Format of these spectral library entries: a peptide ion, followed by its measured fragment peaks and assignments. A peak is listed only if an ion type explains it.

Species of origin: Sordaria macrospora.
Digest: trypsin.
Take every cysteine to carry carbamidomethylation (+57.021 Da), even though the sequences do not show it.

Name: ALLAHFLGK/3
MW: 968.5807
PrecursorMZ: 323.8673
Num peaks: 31
84.08 143 immonium K-NH3
86.10 999 immonium L/I
110.07 155 immonium H
120.08 11 immonium F
129.10 145 y1-H2O+
130.09 75 y1-NH3+
147.11 58 y1+
157.13 640 a2+
181.11 30 int. AH-CO
185.13 160 b2+
186.12 22 y2-H2O+
199.18 98 int. LL-CO
204.13 133 y2+
209.10 108 int. AH
227.18 17 int. LL
233.17 22 int. FL-CO
257.14 43 int. HF-CO
261.16 15 int. FL
285.13 81 int. HF
301.18 122 y5++
317.22 72 y3+
322.19 80 int. LAH
336.69 52 y6++
356.17 108 int. AHF
393.24 29 y7++
398.22 18 int. HFL
455.24 30 int. HFLG
464.28 152 y4+
469.25 65 int. LAHF
601.34 115 y5+
672.38 123 y6+
Estimated probability: 99%

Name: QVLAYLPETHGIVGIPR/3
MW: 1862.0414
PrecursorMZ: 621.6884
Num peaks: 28
136.08 877 immonium Y
157.13 105 int. LA-CO
175.12 68 y1+
185.13 118 int. LA
200.14 612 a2+
207.11 57 int. AY-CO
210.12 208 b2-H2O+
227.10 84 int. PE
228.13 213 b2+
235.11 133 int. AY
255.15 81 y2-NH3+
272.17 189 y2+
323.21 90 b3-H2O+
324.19 374 b3-NH3+
348.19 328 int. LAY
395.23 216 b4-NH3+
442.27 135 y4+
475.28 92 y9++
541.34 254 y5+
557.30 71 b5-H2O+
588.33 473 y11++
654.43 71 y6+
711.45 757 y7+
809.46 95 y15-H2O++
848.51 260 y8+
949.55 189 y9+
1078.59 84 y10+
1175.65 999 y11+
Estimated probability: 99%

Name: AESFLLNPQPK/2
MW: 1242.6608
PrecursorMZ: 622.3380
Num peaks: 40
86.09 153 immonium L/I
101.07 25 immonium Q
102.06 137 immonium E
120.08 130 immonium F
129.10 31 y1-H2O+
147.11 54 y1+
173.09 663 a2+
199.18 23 int. LL-CO
201.09 806 b2+
207.11 319 int. SF-CO
226.12 313 int. PQ
226.15 93 y2-H2O+
227.18 31 int. LL
228.13 23 int. LN
233.16 44 int. FL-CO
235.11 290 int. SF
244.16 696 y2+
261.16 52 int. FL
270.11 326 b3-H2O+
288.12 259 b3+
330.18 88 int. SFL-H2O
340.16 150 int. NPQ
341.22 66 int. LLN
348.19 164 int. SFL
354.21 25 y3-H2O+
355.20 28 y3-NH3+
407.19 44 a4+
417.18 134 b4-H2O+
435.19 25 b4+
469.28 972 y4+
488.28 26 int. FLLN
520.28 49 a5+
548.27 114 b5+
566.30 110 y5-NH3+
583.32 648 y5+
696.40 999 y6+
809.49 759 y7+
956.56 278 y8+
1026.55 32 y9-NH3+
1043.59 583 y9+
Estimated probability: 99%

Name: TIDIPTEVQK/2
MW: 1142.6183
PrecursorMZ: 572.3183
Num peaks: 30
84.04 18 immonium E-H2O
84.08 68 immonium K-NH3
86.10 127 immonium L/I
101.07 58 immonium Q
129.10 62 y1-H2O+
147.11 25 y1+
187.14 999 a2+
199.11 14 int. PT
201.12 68 int. ID-CO
215.14 247 b2+
229.12 26 int. ID
257.16 32 y2-H2O+
258.15 39 y2-NH3+
275.17 56 y2+
310.14 36 int. PTE-H2O
312.16 22 b3-H2O+
328.15 71 int. PTE
330.17 472 b3+
351.20 12 y6++
374.24 63 y3+
399.22 12 y7-NH3++
427.22 92 int. DIPT
503.28 29 y4+
540.31 10 b5+
555.28 68 int. PTEVQ
604.33 24 y5+
683.37 25 y6-H2O+
701.38 769 y6+
814.47 102 y7+
929.49 350 y8+
Estimated probability: 99%